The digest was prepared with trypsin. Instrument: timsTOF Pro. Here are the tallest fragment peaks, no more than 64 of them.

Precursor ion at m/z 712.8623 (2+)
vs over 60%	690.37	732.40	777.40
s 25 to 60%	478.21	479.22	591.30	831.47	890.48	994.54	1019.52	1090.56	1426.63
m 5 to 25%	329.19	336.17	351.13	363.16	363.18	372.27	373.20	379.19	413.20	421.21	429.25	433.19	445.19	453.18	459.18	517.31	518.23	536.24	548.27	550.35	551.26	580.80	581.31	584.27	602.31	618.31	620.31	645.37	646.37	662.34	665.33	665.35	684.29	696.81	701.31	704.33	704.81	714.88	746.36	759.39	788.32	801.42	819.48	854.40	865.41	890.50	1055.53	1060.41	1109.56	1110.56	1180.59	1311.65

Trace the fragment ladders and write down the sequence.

The 2+ precursor at m/z 712.8623 corresponds to a neutral mass of 1423.710 Da.

Start at 19.018 (water plus a proton) and follow the y series from the C-terminus:
y 517.31: +498.29 = a stretch that the mass alone does not identify
y 645.37: +128.06 = Q
y 732.40: +87.03 = S
y 831.47: +99.07 = V
y 994.54: +163.07 = Y
y 1109.56: +115.02 = D
y 1180.59: +71.03 = A
y 1311.65: +131.06 = M
Last y ion to MH+: 113.07 = L/I

That gives LMADYVSQ(498.29 Da); these steps do not settle the rest. L is written for L/I.

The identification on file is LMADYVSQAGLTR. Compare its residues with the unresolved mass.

- AGLTR: calculated 498.291, observed 498.29
Its calculated mass is 1423.713 Da, and the precursor gives 1423.710.

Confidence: almost certain
Interpreted peaks:
y4-NH3 429.25
y5 517.31
y6 645.37
y7 732.40
y8 831.47
y9 994.54
y10 1109.56
y10 iso1 1110.56
y11 1180.59
y12 1311.65